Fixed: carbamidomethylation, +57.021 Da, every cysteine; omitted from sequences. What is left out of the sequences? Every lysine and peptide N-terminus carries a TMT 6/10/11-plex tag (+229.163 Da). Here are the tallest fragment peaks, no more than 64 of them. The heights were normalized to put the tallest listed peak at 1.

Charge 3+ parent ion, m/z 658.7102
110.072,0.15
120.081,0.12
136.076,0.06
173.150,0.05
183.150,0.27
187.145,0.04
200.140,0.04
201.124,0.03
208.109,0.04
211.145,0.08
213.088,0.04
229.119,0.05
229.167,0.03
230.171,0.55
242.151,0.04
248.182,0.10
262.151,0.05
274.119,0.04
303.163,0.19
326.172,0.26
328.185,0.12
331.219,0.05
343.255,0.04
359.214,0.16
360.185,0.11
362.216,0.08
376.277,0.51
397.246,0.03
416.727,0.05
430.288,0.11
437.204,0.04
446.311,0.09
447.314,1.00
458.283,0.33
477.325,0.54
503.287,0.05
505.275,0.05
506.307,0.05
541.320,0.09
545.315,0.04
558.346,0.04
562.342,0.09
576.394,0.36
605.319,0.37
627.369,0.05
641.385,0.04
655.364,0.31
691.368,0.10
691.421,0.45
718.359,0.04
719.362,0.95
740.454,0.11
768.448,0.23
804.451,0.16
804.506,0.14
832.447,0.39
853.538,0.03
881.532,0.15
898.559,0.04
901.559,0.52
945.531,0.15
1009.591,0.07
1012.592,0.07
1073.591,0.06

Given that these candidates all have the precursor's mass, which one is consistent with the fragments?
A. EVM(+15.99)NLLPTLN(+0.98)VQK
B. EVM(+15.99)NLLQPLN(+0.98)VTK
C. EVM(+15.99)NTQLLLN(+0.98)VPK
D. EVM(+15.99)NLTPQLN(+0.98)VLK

B - EVM(+15.99)NLLQPLN(+0.98)VTK. b and y ions matched to peaks: 7 for A, 13 for B, 5 for C and 6 for D.

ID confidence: probable
Peak labels:
y1 376.277
y2 477.325
y3 576.394
y4 691.421
y5 804.506
y6 901.559
b1 359.214
b2 458.283
b3 605.319
b4 719.362
b5 832.447
b6 945.531
b7 1073.591
y7-17 1012.592
y7-18^2+ 506.307
b3-64 541.320
b4-64 655.364
b5-64 768.448
b6-64 881.532
b7-64 1009.591
a1 331.219
a2 430.288
a4 691.368
a5 804.451
int(PL-28) 183.150
int(VT) 201.124
int(PL) 211.145
int(LN(+0.98)) 229.119
int(LQ) 242.151
int(PLN(+0.98)) 326.172
int(LN(+0.98)V) 328.185
tag ion 230.171